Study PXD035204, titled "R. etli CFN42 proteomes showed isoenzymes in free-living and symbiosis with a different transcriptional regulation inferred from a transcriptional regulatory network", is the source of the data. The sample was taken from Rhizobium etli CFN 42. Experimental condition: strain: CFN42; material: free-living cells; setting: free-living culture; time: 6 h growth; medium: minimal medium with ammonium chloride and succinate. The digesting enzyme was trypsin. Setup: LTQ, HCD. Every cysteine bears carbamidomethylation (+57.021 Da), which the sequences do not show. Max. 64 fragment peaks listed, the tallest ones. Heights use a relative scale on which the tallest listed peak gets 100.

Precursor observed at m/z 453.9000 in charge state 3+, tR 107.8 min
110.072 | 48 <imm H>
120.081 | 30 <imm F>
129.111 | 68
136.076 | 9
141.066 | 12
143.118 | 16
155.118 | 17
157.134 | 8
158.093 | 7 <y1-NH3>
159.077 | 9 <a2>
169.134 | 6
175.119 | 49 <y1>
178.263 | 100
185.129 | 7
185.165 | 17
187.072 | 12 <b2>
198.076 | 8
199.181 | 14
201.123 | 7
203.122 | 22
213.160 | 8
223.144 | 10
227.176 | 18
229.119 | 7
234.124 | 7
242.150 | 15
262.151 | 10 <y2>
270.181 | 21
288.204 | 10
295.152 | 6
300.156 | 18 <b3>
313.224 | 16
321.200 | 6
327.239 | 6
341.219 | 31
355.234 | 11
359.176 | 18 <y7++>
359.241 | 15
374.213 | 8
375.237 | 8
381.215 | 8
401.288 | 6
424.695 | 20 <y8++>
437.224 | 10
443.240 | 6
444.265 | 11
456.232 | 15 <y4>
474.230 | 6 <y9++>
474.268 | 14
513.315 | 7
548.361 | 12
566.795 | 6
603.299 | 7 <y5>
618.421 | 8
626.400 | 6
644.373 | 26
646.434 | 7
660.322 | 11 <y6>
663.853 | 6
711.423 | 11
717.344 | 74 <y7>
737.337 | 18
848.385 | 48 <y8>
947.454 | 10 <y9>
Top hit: ADLLVMGGFGHSR
Confidence: 0.99
Alternative assignments: none
Modifications: none | Theoretical neutral mass: 1358.6765 Da | Protein match: Universal stress UspA protein (RHE_PC00109, Q2K1F4) | Organism: Rhizobium etli | Precursor neutral mass: 1358.678 Da